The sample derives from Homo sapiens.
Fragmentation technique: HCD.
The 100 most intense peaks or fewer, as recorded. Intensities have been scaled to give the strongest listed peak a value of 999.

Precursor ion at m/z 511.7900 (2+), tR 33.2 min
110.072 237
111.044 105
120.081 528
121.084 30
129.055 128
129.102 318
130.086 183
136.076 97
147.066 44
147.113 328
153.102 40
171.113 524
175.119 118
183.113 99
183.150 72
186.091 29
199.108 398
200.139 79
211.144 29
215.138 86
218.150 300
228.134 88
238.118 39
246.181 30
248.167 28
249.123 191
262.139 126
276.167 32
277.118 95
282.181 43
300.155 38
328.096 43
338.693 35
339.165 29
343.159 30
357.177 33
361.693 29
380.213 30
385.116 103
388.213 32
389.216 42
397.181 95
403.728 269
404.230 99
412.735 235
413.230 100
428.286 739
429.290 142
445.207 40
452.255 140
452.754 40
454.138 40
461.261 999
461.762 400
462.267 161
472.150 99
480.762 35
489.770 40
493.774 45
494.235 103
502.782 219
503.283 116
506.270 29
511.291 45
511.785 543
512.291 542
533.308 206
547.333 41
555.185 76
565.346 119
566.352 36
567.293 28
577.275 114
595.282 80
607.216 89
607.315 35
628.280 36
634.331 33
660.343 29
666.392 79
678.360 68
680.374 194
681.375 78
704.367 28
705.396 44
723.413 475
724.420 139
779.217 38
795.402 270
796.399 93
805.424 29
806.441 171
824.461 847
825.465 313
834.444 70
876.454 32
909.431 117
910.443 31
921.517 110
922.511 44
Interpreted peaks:
147.113	y1 +K
218.150	y2 +A
428.286	y4 +PL
565.346	y5 +H
666.392	y6 +T
723.413	y7 +G
824.461	y8 +T
412.735	y8++
921.517	y9 +P
461.261	y9++
199.108	b2 +TP
300.155	b3 +T
357.177	b4 +G
595.282	b6 +TH
805.424	b8 +PL
876.454	b9 +A
129.102	y1-H2O
130.086	y1-NH3
200.139	y2-H2O
403.728	y8-H2O++
452.255	y9-H2O++
339.165	b4-H2O
577.275	b6-H2O
171.113	a2
502.782	p-H2O++
511.785	p++
183.150	int. PL-CO
211.144	int. PL
282.181	int. PLA
397.181	int. TGTH
494.235	int. PTGTH
110.072	Imm-H
404.230	y8-H2O++ isotope
429.290	y4 isotope
452.754	y9-H2O++ isotope
461.762	y9++ isotope
462.267	y9++ 2nd isotope
503.283	p-H2O++ isotope
512.291	p++ isotope
566.352	y5 isotope
724.420	y7 isotope
825.465	y8 isotope
Best hit: TPTGTHPLAK 0.90
Modifications: none
Elemental formula: C45H75N13O14
Calculated mass: 1021.5556 Da
Explained intensity: 68%
Backbone bonds with an ion: 8 of 9
Observed mass: 1021.565 Da
Order not fixed by the main ion series: P7-L8